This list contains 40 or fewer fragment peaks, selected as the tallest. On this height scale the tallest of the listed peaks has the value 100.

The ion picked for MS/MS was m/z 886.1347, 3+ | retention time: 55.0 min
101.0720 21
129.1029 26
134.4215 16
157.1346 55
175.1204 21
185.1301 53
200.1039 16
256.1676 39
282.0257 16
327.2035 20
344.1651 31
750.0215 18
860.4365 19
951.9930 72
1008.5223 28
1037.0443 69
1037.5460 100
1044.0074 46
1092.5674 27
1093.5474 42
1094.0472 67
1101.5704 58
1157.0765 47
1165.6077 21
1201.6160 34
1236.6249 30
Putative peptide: ALAAQEGISELTEEHWKVVNYLR
Assignment confidence: very likely
Mods: none
Elemental formula: C119H186N32O37
Calculated monoisotopic mass: 2655.3657 Da
Error: +6.2 ppm
Intensity explained: 68%
Source protein: tRNA 2-thiouridine synthesizing protein E (SAMN02745219_00880, A0A1M6DA88)
Observed mass: 2655.382 Da
Order not fixed by the main ion series: A1-L2, S9-L22
Ion assignments: b19-H2O^2 at 1037.5460 | y15^2 at 951.9930 | y17^2 at 1037.0443 | y18^2 at 1101.5704 | a2 at 157.1346 | b2 at 185.1301 | y19-NH3^2 at 1157.0765 | b3 at 256.1676 | y21^2 at 1236.6249 | y16^2 at 1008.5223 | y18-H2O^2 at 1092.5674 | y19^2 at 1165.6077 | imm. Q at 101.0720 | y1 at 175.1204 | b4 at 327.2035 | int. AQ at 200.1039

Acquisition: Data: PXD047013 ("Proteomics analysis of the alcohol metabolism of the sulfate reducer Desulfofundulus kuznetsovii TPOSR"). The biological material was derived from Desulfofundulus sp. TPOSR. The proteins had been digested by trypsin. The instrument was Orbitrap Exploris 480, and the fragmentation method was HCD.